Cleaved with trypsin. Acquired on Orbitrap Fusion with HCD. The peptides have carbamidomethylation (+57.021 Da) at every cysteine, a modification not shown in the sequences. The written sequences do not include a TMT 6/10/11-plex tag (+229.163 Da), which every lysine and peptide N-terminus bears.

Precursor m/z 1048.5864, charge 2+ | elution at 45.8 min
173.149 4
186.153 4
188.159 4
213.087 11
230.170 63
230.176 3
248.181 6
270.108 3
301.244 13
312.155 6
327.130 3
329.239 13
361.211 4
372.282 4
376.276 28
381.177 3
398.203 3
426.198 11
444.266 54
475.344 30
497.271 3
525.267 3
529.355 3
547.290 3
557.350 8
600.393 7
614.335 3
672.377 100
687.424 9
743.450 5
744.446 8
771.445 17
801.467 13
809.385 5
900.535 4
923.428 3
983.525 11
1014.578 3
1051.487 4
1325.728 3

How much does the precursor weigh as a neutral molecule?
Using (m/z − 1.00728) × 2, the mass is 2095.158 Da.

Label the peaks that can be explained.
* 213.087 = internal PD
* 230.170 = tag ion
* 270.108 = internal GPD
* 301.244 = a1
* 312.155 = internal DVP
* 327.130 = internal GGPD
* 329.239 = b1
* 376.276 = y1
* 426.198 = internal PDVN
* 444.266 = b2
* 475.344 = y2
* 525.267 = internal PDVNV
* 529.355 = a3
* 557.350 = b3
* 672.377 = b4
* 687.424 = y4
* 743.450 = a5
* 744.446 = y5
* 771.445 = b5
* 801.467 = y6
* 900.535 = y7
* 983.525 = b7
* 1014.578 = y8
* 1325.728 = y11

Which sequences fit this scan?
{"VDIDVPDVNVGGPDVK": "firm"}

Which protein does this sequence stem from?
AHNAK nucleoprotein (Ahnak, A0ABK0LFP9), residues 4091 to 4106.

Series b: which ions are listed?
b1, b2, b3, b4, b5 and b7.

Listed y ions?
y1, y2, y4, y5, y6, y7, y8 and y11.

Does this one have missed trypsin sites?
No.